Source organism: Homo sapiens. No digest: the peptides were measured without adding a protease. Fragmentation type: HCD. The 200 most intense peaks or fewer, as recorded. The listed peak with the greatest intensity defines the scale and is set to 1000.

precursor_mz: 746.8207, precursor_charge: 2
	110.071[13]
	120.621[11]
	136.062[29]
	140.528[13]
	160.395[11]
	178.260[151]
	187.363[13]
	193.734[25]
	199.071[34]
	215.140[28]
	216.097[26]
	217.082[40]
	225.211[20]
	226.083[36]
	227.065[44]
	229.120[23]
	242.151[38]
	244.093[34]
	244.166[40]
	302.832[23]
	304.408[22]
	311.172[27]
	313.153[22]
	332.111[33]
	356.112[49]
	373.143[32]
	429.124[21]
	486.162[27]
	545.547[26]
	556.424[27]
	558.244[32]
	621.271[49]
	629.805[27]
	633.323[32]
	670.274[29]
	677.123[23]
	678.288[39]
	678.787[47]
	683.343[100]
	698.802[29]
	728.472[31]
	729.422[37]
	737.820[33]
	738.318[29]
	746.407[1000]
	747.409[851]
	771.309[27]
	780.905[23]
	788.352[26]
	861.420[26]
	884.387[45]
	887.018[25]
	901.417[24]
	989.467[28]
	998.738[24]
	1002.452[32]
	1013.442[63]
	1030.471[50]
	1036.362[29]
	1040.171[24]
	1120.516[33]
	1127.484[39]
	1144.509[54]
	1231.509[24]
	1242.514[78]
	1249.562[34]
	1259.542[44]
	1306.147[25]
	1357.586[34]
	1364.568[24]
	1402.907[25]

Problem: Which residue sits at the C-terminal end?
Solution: That is threonine (T).

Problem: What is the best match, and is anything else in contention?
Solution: QDEMQRLENDNT
Certainty: confident

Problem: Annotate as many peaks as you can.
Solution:
  861.420 y7
  989.467 y8 +Q
  1120.516 y9 +M
  1249.562 y10 +E
  1364.568 y11 +D
  244.093 b2 +QD
  373.143 b3 +E
  788.352 b6 +MQR
  901.417 b7 +L
  1030.471 b8 +E
  1144.509 b9 +N
  1259.542 b10 +D
  217.082 y2-NH3
  332.111 y3-NH3
  226.083 b2-H2O
  227.065 b2-NH3
  356.112 b3-NH3
  486.162 b4-H2O
  771.309 b6-NH3
  884.387 b7-NH3
  1013.442 b8-NH3
  1127.484 b9-NH3
  1242.514 b10-NH3
  621.271 b10-H2O 2+
  678.288 b11-H2O 2+
  678.787 b11-NH3 2+
  216.097 a2
  737.820 precursor-H2O 2+
  738.318 precursor-H2O 2+ isotope